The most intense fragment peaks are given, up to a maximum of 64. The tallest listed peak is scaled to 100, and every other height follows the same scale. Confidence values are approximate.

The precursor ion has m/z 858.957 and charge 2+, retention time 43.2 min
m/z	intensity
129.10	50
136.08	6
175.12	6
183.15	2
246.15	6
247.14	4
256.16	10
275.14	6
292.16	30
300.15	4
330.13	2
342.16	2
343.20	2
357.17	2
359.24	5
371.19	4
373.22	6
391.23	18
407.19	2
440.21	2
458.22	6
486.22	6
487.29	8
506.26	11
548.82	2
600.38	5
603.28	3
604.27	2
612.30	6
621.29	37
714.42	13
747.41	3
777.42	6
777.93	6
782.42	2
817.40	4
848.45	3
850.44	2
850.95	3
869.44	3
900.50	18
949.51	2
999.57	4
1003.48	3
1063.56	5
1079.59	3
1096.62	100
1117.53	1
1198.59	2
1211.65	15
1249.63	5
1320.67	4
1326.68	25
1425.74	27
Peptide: YKVDDPVWNIQIAR (prob. 99%)
Molecular formula: C79H121N21O22 | Share of listed intensity explained: 75% | Bond coverage: 13 of 13 | From protein: CST complex subunit STN1 (STN1, Q9H668) | Residues: 153-166 | Observed mass: 1715.899 Da | Order taken from the database: none
Peak assignments: 136.08 (Y immonium) | 175.12 (y1) | 246.15 (y2) | 275.14 (b2-NH3) | 292.16 (b2) | 330.13 (int VDD) | 343.20 (int KVD) | 359.24 (y3) | 373.22 (b3-H2O) | 391.23 (b3) | 458.22 (int KVDD) | 487.29 (y4) | 506.26 (b4) | 548.82 (y9++) | 600.38 (y5) | 603.28 (b5-H2O) | 621.29 (b5) | 714.42 (y6) | 777.42 (y13++) | 777.93 (y13++ 13C) | 850.44 (precursor-NH3++) | 850.95 (precursor-NH3++ 13C) | 900.50 (y7) | 999.57 (y8) | 1003.48 (b8) | 1079.59 (y9-NH3) | 1096.62 (y9) | 1117.53 (b9) | 1211.65 (y10) | 1326.68 (y11) | 1425.74 (y12)

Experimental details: The sample was obtained from Homo sapiens. The data were collected using HCD fragmentation.